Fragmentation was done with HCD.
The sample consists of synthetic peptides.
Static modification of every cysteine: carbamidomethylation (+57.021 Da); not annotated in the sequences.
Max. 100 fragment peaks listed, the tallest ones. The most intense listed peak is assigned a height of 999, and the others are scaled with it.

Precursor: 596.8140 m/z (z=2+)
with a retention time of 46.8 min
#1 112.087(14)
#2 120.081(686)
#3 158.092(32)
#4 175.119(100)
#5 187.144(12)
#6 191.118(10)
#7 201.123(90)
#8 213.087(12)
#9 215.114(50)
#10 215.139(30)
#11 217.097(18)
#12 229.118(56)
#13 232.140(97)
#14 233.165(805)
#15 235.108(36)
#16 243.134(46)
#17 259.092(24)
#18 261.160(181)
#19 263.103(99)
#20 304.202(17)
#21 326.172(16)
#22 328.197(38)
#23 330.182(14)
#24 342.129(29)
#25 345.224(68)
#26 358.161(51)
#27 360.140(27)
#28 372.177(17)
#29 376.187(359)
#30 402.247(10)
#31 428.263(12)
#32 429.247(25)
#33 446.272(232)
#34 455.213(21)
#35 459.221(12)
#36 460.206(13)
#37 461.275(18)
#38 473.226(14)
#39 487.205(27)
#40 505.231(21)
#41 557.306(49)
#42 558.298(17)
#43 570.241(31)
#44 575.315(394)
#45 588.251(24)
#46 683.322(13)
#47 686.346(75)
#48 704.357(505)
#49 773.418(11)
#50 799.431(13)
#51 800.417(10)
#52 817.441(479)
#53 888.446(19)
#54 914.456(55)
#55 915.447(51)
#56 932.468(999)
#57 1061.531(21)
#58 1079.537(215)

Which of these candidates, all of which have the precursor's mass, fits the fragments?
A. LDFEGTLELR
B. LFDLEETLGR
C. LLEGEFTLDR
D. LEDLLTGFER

B, namely LFDLEETLGR. b and y ion matches: 6 for A, 11 for B, 3 for C and 4 for D.

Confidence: 99%
Assigned peaks: 932.468 -> y8, 233.165 -> a2, 120.081 -> imm. F, 704.357 -> y6, 817.441 -> y7, 575.315 -> y5, 376.187 -> b3, 446.272 -> y4, 1079.537 -> y9, 261.160 -> b2, 175.119 -> y1, 263.103 -> int FD, 232.140 -> y2, 201.123 -> int DL-CO, 686.346 -> y6-H2O, 345.224 -> y3, 229.118 -> int DL, 914.456 -> y8-H2O, 358.161 -> int DLE, 915.447 -> y8-NH3, 215.114 -> y2-NH3, 557.306 -> y5-H2O, 243.134 -> int LE, 328.197 -> y3-NH3, 235.108 -> int FD-CO, 158.092 -> y1-NH3, 215.139 -> int TL, 342.129 -> int EET-H2O, 360.140 -> int EET, 487.205 -> int DLEE, 429.247 -> y4-NH3, 259.092 -> int EE, 1061.531 -> y9-H2O, 505.231 -> int FDLE, 372.177 -> int LEE, 473.226 -> int LEET, 112.087 -> imm. R-NH3, 799.431 -> y7-H2O, 428.263 -> y4-H2O, 187.144 -> int TL-CO, 800.417 -> y7-NH3